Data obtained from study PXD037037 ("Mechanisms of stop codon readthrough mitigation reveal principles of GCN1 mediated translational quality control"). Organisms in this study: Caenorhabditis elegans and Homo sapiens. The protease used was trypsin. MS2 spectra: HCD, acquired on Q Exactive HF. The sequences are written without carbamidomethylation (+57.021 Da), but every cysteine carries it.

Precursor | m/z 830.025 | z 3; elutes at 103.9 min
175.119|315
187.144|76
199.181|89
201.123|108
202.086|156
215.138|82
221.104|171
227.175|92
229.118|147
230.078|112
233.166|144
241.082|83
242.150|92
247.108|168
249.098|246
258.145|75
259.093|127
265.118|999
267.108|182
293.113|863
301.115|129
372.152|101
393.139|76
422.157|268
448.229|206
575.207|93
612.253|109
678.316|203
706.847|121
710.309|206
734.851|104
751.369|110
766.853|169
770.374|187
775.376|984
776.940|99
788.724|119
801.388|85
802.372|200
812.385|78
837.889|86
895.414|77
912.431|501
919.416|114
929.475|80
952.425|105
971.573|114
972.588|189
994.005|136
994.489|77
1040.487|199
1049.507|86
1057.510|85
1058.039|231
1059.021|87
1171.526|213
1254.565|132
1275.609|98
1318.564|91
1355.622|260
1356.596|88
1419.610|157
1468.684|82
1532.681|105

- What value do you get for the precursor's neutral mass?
  Evaluating 3 × (m/z − 1.00728) gives 2487.053 Da.

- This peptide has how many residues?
  Length: 20 residues.

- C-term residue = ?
  R, that is, arginine.

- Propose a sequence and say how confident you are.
  YEEYDNAALTM[+15.9949]MQHPTESWR (highly likely)

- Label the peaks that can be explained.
  265.118: a2
775.376: y6
293.113: b2
912.431: y7
175.119: y1
422.157: b3
1355.622: y11-CH4SO
1171.526: y9
710.309: y11++
448.229: y3
678.316: y5
802.372: y13++
1040.487: y8
770.374: y13-CH4SO++
766.853: y12++
1419.610: y11
1254.565: y10-CH4SO
301.115: internal DNA
259.093: internal EE
230.078: internal DN
952.425: y16++
1532.681: y12
734.851: y12-CH4SO++
372.152: internal DNAA
1318.564: y10
837.889: y14++
241.082: internal EE-H2O
215.138: internal LT
895.414: y7-NH3
393.139: internal YDN
187.144: internal LT-CO

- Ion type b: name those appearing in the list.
  b2 and b3.